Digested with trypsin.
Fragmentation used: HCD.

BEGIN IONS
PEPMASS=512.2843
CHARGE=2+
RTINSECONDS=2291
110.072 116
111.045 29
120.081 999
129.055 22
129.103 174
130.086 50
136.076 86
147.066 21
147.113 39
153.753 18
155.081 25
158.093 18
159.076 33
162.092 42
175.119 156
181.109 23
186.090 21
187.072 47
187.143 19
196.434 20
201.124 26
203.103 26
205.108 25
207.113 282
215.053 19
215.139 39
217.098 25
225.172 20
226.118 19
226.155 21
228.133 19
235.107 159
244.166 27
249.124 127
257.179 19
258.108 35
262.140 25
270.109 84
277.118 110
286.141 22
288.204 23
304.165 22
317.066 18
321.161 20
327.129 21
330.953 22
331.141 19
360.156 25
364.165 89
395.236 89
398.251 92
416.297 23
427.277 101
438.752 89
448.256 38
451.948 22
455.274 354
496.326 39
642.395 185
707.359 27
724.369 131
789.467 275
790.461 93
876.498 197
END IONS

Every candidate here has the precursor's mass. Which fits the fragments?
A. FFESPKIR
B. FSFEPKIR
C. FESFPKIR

B, that is, FSFEPKIR.

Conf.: 0.99
Peak labels: Imm-F = 120.081; a2 = 207.113; y6 = 789.467; y7 = 876.498; y5 = 642.395; b2 = 235.107; y1 = 175.119; FE-CO internal = 249.124; FE internal = 277.118; y7^2+ = 438.752; y6^2+ = 395.236; b3-H2O = 364.165; y4-NH3 = 496.326; b2-H2O = 217.098; y3 = 416.297; y2 = 288.204; PK internal = 226.155; y4^2+ = 257.179; y1-NH3 = 158.093